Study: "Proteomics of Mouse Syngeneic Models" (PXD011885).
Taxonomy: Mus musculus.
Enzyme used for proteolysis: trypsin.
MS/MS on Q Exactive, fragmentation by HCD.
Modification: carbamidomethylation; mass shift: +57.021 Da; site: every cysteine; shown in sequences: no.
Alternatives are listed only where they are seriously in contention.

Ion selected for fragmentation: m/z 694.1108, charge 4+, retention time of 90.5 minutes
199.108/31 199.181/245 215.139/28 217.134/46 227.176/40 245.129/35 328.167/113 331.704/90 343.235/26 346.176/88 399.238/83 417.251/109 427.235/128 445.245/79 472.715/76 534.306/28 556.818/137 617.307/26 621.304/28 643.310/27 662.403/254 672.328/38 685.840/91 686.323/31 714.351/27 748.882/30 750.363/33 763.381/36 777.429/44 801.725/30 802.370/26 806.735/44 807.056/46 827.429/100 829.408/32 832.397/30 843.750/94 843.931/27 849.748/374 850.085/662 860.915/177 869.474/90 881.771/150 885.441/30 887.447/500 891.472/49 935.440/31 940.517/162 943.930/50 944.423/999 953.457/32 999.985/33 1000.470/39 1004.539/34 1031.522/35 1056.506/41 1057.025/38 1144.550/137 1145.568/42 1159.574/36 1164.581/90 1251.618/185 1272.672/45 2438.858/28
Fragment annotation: 850.085: y21+++ isotope, 887.447: y22+++, 849.748: y21+++, 662.403: y5, 199.181: a2, 1251.618: y10, 860.915: y14++, 940.517: b8, 685.840: y11-H2O++, 1164.581: y9, 331.704: y5++, 869.474: b7, 399.238: internal-RLE, 891.472: y7, 806.735: y20+++, 777.429: y6, 1056.506: b18++, 227.176: b2, 1004.539: y8, 750.363: y12-NH3++, 686.323: y11-NH3++, 885.441: b15++, 832.397: y13++, 343.235: y3, 617.307: y10-H2O++
Leading candidate: ILEDRLEALGFQHSCINDYRPVK (confidence 0.99)
PTMs: only the fixed ones; Monoisotopic mass: 2772.4017 Da; Share of listed intensity explained: 52%; Cleavages seen: 14 of 22; Protein: ADP-ribosyl cyclase/cyclic ADP-ribose hydrolase 2 (Bst1, Q64277); Protein positions: 238-260; Taxon: Mus musculus; Order not fixed by the main ion series: D4-E7, F11-H13, Y19-R20, P21-K23